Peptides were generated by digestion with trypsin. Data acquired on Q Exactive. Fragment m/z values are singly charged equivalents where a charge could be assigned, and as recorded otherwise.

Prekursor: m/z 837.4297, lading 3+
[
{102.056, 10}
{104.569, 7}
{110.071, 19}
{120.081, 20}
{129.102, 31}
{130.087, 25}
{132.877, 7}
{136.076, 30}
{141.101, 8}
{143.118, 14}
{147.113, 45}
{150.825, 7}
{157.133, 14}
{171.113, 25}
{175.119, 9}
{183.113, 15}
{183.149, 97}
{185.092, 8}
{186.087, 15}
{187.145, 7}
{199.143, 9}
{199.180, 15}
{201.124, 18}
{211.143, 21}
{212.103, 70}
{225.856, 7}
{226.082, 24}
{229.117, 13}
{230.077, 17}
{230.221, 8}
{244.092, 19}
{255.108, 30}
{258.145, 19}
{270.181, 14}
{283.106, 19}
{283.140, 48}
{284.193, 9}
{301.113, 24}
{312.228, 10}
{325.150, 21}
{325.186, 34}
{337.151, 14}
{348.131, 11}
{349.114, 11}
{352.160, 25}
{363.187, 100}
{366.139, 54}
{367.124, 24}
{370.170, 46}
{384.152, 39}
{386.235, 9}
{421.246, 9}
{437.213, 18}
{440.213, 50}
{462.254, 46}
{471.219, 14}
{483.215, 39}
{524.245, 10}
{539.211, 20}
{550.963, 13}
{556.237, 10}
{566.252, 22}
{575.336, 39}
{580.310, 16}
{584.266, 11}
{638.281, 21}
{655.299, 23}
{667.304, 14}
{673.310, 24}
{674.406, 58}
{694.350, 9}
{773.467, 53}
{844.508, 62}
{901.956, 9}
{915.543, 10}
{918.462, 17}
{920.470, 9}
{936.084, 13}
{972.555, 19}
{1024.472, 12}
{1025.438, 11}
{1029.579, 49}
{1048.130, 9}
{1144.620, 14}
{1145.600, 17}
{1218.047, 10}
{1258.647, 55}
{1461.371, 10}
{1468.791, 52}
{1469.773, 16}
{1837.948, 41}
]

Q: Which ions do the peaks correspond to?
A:
147.113 y1 +K
363.187 y3 +SE
462.254 y4 +V
575.336 y5 +L
674.406 y6 +V
773.467 y7 +V
844.508 y8 +A
915.543 y9 +A
972.555 y10 +G
1029.579 y11 +G
1144.620 y12 +D
1258.647 y13 +N
1468.791 y15 +PI
1837.948 y19
244.092 b2 +EN
301.113 b3 +G
673.310 b7
129.102 y1-H2O
130.087 y1-NH3
258.145 y2-H2O
226.082 b2-H2O
283.106 b3-H2O
384.152 b4-H2O
483.215 b5-H2O
584.266 b6-H2O
655.299 b7-H2O
1024.472 b11-H2O
1025.438 b11-NH3
102.056 a1
143.118 internal AV-CO
171.113 internal AV
183.113 internal TV-H2O
183.149 internal PI-CO
185.092 internal SP
186.087 internal NA
199.143 internal VV
201.124 internal TV
211.143 internal PI
212.103 internal PN
230.077 internal ND
270.181 internal AVV
283.140 internal APN
312.228 internal VVL
325.186 internal PIN
370.170 internal PNAS
440.213 internal PIND

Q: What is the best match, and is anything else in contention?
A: {"ENGTVTAPNASPINDGGAAVVLVSEK": "near certain, 99%"}

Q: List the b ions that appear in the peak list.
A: b2, b3 and b7.